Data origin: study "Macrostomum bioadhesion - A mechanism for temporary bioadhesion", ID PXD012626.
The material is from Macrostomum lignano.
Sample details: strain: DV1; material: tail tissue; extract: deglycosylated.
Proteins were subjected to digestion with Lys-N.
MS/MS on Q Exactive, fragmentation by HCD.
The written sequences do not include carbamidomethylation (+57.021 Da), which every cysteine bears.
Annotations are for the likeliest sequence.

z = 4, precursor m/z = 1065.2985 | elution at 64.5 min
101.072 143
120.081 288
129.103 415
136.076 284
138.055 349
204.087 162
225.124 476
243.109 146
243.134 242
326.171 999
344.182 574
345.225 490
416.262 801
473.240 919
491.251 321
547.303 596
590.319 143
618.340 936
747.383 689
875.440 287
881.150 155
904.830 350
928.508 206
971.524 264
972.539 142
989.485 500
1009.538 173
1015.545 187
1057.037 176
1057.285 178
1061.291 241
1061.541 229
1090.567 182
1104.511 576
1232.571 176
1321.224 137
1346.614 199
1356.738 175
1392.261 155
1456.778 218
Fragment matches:
345.23 → y3 +RAV
416.26 → y4 +A
547.30 → y5 +M
618.34 → y6 +A
747.38 → y7 +E
875.44 → y8 +Q
989.49 → y9 +N
1104.51 → y10 +D
1232.57 → y11 +Q
1346.61 → y12 +N
243.13 → b2 +[Acetyl]-SL
344.18 → b3 +T
491.25 → b4 +F
590.32 → b5 +V
1321.22 → b24(2+)
881.15 → b24(3+)
1356.74 → b25(2+) +A
904.83 → b25(3+)
1392.26 → b26(2+) +A
928.51 → b26(3+)
1456.78 → b27(2+) +E
971.52 → b27(3+)
1009.54 → b28(3+) +N
225.12 → b2-18
326.17 → b3-18
473.24 → b4-18
243.11 → internal NQ
101.07 → Imm-Q
120.08 → Imm-F
Rank 1: [Acetyl]-SLTFVKGDISDELRRNLQGVIGTVAAENQDNQEAMARAV
Probability correct: 90%
Modified residues: acetylation on the N-terminus; Precursor mass error: +4.7 ppm; Neutral mass: 4257.165 Da; Order not fixed by the main ion series: S1-L2, K6-V24, R37-V39